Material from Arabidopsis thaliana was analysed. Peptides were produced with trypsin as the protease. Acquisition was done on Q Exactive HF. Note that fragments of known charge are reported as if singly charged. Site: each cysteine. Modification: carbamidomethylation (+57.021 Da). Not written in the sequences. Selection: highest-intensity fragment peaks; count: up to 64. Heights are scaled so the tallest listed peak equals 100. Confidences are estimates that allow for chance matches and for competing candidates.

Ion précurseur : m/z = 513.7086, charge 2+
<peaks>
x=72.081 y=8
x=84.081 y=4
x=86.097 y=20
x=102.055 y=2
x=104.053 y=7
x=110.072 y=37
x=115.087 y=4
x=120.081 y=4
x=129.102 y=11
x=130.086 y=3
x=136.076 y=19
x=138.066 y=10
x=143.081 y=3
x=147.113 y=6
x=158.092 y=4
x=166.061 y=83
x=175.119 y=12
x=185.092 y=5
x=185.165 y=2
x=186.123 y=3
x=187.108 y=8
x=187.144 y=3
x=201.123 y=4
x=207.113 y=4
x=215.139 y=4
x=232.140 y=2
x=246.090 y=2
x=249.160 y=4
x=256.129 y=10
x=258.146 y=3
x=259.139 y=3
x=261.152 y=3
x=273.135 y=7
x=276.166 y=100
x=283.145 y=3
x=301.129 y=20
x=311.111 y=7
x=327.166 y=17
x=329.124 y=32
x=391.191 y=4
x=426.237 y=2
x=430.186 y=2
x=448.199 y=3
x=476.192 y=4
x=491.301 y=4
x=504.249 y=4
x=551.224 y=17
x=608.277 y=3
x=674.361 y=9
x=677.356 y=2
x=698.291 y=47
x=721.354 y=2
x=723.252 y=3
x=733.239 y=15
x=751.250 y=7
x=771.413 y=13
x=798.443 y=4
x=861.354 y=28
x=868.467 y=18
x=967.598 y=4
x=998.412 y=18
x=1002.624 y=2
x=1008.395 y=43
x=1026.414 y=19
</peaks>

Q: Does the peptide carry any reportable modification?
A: Yes, this peptide has formylation on the N-terminus.

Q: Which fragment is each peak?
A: 110.072 immonium H, 120.081 immonium F, 136.076 immonium Y, 138.066 a1, 158.092 y1-NH3, 166.061 b1, 175.119 y1, 259.139 y2-NH3, 276.166 y2, 301.129 a2, 311.111 b2-H2O, 329.124 b2, 391.191 y3, 448.199 a3, 476.192 b3, 551.224 y4, 698.291 y5, 723.252 a5, 733.239 b5-H2O, 751.250 b5, 861.354 y6, 1026.414 p

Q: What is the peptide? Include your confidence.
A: {"(+27.99)-HYFCDTR": "90%"}

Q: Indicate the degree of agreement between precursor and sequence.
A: From the calculated m/z, 513.7085, an error of +0.1 ppm follows.

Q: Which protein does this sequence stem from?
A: Probable phosphoinositide phosphatase SAC9 (SAC9, Q7XZU0), residues 156 to 162; it is shared, with other genes numbering 4.

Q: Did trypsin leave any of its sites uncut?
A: None.

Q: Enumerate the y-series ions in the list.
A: y1, y2, y3, y4, y5 and y6.